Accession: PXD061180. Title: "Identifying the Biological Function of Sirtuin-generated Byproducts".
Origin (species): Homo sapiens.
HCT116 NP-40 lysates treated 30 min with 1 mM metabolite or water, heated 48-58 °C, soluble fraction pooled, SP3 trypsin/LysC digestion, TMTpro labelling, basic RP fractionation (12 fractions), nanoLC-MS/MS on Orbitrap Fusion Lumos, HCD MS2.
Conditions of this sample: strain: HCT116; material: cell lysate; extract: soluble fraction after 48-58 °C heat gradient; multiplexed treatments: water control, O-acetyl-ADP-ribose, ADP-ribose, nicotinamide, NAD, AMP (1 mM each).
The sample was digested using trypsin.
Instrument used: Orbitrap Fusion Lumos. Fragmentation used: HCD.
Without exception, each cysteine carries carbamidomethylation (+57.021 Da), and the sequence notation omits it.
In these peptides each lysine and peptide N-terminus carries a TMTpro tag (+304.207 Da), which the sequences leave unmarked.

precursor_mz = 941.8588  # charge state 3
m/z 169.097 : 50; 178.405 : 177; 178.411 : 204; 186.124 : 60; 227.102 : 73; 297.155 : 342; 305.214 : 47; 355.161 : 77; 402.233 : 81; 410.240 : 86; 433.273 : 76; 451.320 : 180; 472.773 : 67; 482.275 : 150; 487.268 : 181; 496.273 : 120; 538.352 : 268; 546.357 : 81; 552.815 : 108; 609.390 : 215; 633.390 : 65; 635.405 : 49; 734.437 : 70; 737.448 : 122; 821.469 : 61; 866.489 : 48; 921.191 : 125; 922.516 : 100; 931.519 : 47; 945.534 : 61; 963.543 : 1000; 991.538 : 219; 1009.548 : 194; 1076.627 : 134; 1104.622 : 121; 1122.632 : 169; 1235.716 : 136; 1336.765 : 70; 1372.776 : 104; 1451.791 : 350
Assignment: QLSTSTSILTDPAQLPEQASK
Conf.: very high, 99%
Molecular formula: C110[13C]14H209N27[15N]4O42
Backbone bonds with an ion: 18 of 20
Neutral mass: 2822.555 Da
Fragment assignments: 169.10 int(PA), 227.10 int(PE), 297.16 int(PAQ), 305.21 intact tag, 355.16 int(PEQ), 410.24 int(PAQL), 433.27 b1+, 451.32 y1+, 482.28 y6++, 538.35 y2+, 546.36 b2+, 609.39 y3+, 633.39 b3+, 734.44 b4+, 737.45 y4+, 821.47 b5+, 866.49 y5+, 922.52 b6+, 945.53 y6-H2O+, 963.54 y6+, 991.54 b7-H2O+, 1009.55 b7+, 1076.63 y7+, 1104.62 b8-H2O+, 1122.63 b8+, 1235.72 b9+, 1336.77 b10+, 1372.78 y10+, 1451.79 b11+